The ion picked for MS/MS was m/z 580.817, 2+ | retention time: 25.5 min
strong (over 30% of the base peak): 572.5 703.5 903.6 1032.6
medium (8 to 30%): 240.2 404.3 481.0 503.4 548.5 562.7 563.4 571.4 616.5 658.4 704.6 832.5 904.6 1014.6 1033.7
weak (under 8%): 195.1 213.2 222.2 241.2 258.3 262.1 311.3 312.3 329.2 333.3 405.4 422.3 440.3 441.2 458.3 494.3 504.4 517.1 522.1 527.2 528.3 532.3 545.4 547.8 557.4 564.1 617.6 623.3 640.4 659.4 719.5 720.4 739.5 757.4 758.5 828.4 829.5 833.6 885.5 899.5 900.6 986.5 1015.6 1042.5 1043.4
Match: KEAESIVAASR, 99%
Formula: C48H85N15O18
Intensity explained: 64%
Bond coverage: 9 of 10
Identified fragments:
240.2 b2-H2O
258.3 b2
311.3 b3-H2O
329.2 b3
333.3 y3
404.3 y4
405.4 y4 M+1
440.3 b4-H2O
441.2 b4-NH3
458.3 b4
503.4 y5
504.4 y5 M+1
545.4 b5
616.5 y6
617.6 y6 M+1
640.4 b6-H2O
658.4 b6
659.4 b6 M+1
703.5 y7
704.6 y7 M+1
739.5 b7-H2O
757.4 b7
758.5 b7 M+1
828.4 b8
829.5 b8 M+1
832.5 y8
833.6 y8 M+1
885.5 y9-H2O
899.5 b9
900.6 b9 M+1
903.6 y9
904.6 y9 M+1
1014.6 y10-H2O
1032.6 y10
1033.7 y10 M+1

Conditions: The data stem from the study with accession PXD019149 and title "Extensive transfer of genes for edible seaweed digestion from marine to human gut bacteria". Organism of origin: Bacteroides thetaiotaomicron. Cells harvested in mid-exponential phase; soluble proteome by sonication, then SDS-PAGE with 10 gel slices and trypsin digestion; nano-UPLC C18 reversed-phase on LTQ-Orbitrap. The sample: strain: 3731. Proteolysis: trypsin. For these measurements the instrument was LTQ Orbitrap Classic and fragmentation was done by CID. Fragments were measured at unit resolution, so match them within 0.5 m/z.